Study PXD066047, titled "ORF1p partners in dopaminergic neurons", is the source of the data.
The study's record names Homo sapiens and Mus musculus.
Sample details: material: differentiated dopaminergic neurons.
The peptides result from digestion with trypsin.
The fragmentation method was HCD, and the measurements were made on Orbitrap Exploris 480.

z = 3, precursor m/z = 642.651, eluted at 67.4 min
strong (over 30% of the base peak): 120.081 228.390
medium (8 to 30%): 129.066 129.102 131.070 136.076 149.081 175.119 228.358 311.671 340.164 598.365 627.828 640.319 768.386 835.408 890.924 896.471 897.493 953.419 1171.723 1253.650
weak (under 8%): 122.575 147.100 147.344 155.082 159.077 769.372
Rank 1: GAQDSTLDEIKQGFNFR
Probability correct: 90%
Calculated mass: 1924.9279 Da | Intensity explained: 35% | Cleavages seen: 6 of 16 | Protein's organism: Homo sapiens | Neutral mass: 1924.931 Da | Termini: one end was not made by the enzyme
Labelled peaks:
175.119	y1
640.319	y5
768.386	y6
896.471	y7
835.408	y14 2+
129.066	b2
890.924	y15-NH3 2+
120.081	Imm-F